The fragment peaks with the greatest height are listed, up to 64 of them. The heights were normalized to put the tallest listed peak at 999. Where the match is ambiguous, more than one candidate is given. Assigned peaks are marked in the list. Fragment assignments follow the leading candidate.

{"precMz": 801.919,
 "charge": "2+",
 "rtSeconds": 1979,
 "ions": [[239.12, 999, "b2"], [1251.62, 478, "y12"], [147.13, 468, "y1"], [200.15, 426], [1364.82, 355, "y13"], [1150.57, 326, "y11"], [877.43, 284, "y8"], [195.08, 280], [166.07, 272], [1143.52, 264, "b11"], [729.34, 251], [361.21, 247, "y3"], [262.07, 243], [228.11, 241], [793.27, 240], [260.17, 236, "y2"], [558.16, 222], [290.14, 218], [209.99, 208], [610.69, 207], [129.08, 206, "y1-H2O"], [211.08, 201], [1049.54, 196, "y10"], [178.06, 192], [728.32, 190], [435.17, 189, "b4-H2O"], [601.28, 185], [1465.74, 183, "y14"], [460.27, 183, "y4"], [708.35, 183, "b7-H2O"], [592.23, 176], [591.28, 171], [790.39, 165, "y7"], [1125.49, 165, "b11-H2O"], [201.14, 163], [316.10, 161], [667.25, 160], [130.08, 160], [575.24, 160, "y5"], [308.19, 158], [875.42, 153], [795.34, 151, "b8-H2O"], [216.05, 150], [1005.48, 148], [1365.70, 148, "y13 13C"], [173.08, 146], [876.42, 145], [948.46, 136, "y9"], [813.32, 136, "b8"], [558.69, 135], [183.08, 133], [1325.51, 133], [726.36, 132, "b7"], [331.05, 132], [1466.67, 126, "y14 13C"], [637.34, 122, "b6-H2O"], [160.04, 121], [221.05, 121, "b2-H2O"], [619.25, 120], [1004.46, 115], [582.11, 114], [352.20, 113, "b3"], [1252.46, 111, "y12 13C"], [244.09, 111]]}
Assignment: HTLTTTASSQDVTLK (confidence 99%)
PTMs: none; Molecular formula: C67H115N19O26; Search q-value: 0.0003; Neutral mass: 1601.823 Da; Stretches of unproven order: S9-Q10

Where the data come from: Digestion protease: trypsin. The method of fragmentation was HCD. Fragment m/z values are accurate only to about 0.5.